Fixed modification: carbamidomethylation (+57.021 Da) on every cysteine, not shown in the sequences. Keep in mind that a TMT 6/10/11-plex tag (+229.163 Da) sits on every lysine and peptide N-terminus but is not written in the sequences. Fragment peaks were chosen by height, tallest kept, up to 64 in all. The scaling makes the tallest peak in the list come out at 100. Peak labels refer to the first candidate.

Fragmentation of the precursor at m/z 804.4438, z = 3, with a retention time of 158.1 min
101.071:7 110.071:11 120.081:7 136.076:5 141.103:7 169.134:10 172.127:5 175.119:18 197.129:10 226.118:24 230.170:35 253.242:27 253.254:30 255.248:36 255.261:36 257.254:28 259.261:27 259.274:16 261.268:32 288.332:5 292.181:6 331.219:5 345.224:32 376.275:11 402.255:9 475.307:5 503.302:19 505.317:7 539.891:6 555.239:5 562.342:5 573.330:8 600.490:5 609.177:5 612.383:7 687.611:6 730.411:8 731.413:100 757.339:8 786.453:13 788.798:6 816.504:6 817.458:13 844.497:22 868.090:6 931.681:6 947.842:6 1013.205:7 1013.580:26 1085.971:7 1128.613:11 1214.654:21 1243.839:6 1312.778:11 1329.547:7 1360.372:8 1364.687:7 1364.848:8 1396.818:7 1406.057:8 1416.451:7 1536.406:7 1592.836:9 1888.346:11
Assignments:
175.119	y1 +R
345.224	y3 +GI
573.330	y5 +ID
817.458	y7 +IM
1013.580	y9 +PV
1214.654	y11 +SN
331.219	b1 +T
402.255	b2 +A
503.302	b3 +T
731.413	b5 +ID
844.497	b6 +I
475.307	a3
816.504	a6
101.071	Q immonium
230.170	intact tag
Ranked matches: {"TATIDIPQQSNPVIMIDGIR": "99%"}
Modified residues: only the fixed ones | Error: +0.1 ppm | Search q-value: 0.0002 | From protein: Uncharacterized protein (MGAL_10B009191, A0A8B6F247) | Order not shown by the fragments: I4-D5, P7-Q9, S10-N11, P12-V13, I14-M15, I16-D17, G18-I19

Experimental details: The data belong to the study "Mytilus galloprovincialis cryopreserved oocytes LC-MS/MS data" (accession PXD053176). Material from Mytilus galloprovincialis was analysed. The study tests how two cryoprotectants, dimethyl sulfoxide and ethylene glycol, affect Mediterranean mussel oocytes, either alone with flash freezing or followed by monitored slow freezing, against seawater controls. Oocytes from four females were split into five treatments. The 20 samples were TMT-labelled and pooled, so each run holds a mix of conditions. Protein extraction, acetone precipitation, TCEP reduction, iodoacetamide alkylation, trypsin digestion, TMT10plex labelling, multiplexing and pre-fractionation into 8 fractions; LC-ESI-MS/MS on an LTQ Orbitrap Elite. Sample conditions: material: oocytes; multiplexed conditions: seawater control, DMSO 1.5 M, ethylene glycol 1.5 M, each cryoprotectant with flash freezing or monitored slow freezing; fraction: 5. Digestion of the proteins employed trypsin. Acquisition was done on LTQ Orbitrap Elite.